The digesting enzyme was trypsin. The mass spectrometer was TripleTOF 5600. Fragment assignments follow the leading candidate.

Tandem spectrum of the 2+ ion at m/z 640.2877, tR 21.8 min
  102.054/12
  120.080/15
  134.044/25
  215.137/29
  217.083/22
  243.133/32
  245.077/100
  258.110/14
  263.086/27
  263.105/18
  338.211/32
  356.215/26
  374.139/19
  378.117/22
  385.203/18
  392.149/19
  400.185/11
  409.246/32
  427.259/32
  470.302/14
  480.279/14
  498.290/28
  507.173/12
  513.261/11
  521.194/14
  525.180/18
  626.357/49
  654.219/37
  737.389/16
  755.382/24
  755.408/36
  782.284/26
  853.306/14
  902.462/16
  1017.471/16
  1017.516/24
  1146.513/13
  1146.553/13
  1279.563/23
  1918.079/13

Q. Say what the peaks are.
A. 102.054 -> a1 | 120.080 -> imm(F) | 134.044 -> y1 | 215.137 -> a2 | 243.133 -> b2 | 245.077 -> y2-H2O | 258.110 -> int. QE | 263.086 -> y2 | 263.105 -> int. FD | 338.211 -> b3-H2O | 356.215 -> b3 | 374.139 -> int. EFD-H2O | 378.117 -> y3 | 392.149 -> int. EFD | 400.185 -> int. AAQE | 409.246 -> b4-H2O | 427.259 -> b4 | 470.302 -> a5 | 480.279 -> b5-H2O | 498.290 -> b5 | 507.173 -> y4-H2O | 525.180 -> y4 | 626.357 -> b6 | 654.219 -> y5 | 737.389 -> b7-H2O | 755.382 -> b7 | 782.284 -> y6 | 853.306 -> y7 | 902.462 -> b8 | 1017.471 -> b9 | 1146.513 -> b10 | 1279.563 -> p

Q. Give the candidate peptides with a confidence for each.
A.
* ELLAAQEFDED: 0.99

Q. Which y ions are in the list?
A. y1, y2, y3, y4, y5, y6 and y7.

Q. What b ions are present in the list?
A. b2, b3, b4, b5, b6, b7, b8, b9 and b10.